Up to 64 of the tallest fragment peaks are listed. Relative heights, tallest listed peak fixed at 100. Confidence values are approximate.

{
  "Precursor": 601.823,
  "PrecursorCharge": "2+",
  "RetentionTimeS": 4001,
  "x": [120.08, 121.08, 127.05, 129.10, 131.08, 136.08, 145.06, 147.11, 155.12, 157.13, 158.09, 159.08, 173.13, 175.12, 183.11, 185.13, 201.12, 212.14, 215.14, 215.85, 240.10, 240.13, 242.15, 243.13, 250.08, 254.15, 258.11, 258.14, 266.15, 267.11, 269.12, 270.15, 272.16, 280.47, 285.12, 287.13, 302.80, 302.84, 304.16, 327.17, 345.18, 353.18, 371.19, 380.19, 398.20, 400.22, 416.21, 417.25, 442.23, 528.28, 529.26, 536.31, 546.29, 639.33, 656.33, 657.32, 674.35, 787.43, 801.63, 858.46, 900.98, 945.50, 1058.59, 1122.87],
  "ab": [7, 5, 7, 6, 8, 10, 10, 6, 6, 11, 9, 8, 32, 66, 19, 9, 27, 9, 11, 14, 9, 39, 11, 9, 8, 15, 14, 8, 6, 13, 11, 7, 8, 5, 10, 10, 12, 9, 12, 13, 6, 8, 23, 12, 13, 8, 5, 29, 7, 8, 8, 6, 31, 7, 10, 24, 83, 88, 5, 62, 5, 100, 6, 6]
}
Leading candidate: GSLSAIQELER
ID confidence: very high, 99%
Modifications: none; Chemical formula: C50H87N15O19; Cleavages seen: 9 of 10; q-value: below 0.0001; From protein: Orotate phosphoribosyltransferase (pyrE, B4F0W4); Location: 162-172; Order not shown by the fragments: G1-S2
Assigned peaks:
- 127.05: b2-H2O
- 131.08: internal SA-CO
- 145.06: b2
- 157.13: internal AI-CO
- 158.09: y1-NH3
- 159.08: internal SA
- 173.13: internal SL-CO
- 175.12: y1
- 183.11: internal SL-H2O
- 185.13: internal AI
- 201.12: internal SL
- 215.14: internal EL-CO
- 240.10: internal QE-H2O
- 240.13: b3-H2O
- 242.15: internal IQ
- 243.13: internal EL
- 254.15: internal LSA-H2O
- 258.11: internal QE
- 258.14: b3
- 272.16: internal LSA
- 287.13: y2-NH3
- 304.16: y2
- 327.17: b4-H2O
- 345.18: b4
- 353.18: internal IQE-H2O
- 371.19: internal IQE
- 398.20: b5-H2O
- 400.22: y3-NH3
- 416.21: b5
- 417.25: y3
- 442.23: internal AIQE
- 528.28: y4-H2O
- 529.26: y4-NH3
- 546.29: y4
- 657.32: y5-NH3
- 674.35: y5
- 787.43: y6
- 858.46: y7
- 945.50: y8
- 1058.59: y9

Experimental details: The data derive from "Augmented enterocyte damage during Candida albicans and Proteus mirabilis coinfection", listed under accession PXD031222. Organisms in this study: Candida albicans and Proteus mirabilis HI4320. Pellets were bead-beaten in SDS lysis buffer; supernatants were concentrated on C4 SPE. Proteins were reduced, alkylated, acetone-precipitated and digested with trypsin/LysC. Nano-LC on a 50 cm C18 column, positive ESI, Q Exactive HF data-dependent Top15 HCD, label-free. The sample: strain: HI4320; medium: KBM cell culture medium; treatment: none (unconditioned medium); time: 5 h. The proteins were cleaved with trypsin. The data come from Q Exactive HF.